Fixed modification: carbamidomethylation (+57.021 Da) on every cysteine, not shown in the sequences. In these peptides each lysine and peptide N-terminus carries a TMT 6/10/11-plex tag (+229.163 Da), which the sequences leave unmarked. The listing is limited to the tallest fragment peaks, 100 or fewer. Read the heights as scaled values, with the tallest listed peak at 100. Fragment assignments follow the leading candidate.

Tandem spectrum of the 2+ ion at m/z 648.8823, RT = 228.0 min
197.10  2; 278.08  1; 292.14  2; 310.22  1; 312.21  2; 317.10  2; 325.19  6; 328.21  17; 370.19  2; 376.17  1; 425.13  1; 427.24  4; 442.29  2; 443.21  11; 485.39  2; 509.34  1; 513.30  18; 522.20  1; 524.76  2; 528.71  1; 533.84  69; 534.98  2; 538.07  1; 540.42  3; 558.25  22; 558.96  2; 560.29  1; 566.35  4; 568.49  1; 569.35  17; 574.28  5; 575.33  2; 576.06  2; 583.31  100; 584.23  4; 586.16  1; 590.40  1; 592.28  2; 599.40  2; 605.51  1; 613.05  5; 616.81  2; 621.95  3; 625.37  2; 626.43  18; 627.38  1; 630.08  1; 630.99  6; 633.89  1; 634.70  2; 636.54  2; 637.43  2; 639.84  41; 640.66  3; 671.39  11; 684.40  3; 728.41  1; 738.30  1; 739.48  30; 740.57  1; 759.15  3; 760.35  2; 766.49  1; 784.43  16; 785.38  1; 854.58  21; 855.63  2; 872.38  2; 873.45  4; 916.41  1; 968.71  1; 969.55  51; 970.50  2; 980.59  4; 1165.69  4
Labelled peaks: {"b1": 317.10, "y3": 328.21, "y4": 443.21, "b3": 513.30, "y5": 558.25, "b4": 626.43, "b4 isotope": 627.38, "precursor-H2O++": 639.84, "y6": 671.39, "b5": 739.48, "b5 isotope": 740.57, "y7": 784.43, "y7 isotope": 785.38, "b6": 854.58, "b6 isotope": 855.63, "b7": 969.55, "b7 isotope": 970.50, "y9": 980.59, "b9": 1165.69}
Ranked matches:
#1 SPVLLDDPVL: very strong
Modified residues: only the fixed ones
Monoisotopic mass: 1295.7540 Da
Precursor mass error: -3.0 ppm
Explained intensity: 48%
Backbone bonds with an ion: 7 of 9

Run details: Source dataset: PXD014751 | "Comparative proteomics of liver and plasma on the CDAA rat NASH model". Species: Rattus norvegicus. Peptides were generated by digestion with trypsin. Instrument and fragmentation method: Orbitrap Fusion Lumos, CID. Fragment tolerance: 0.5 m/z.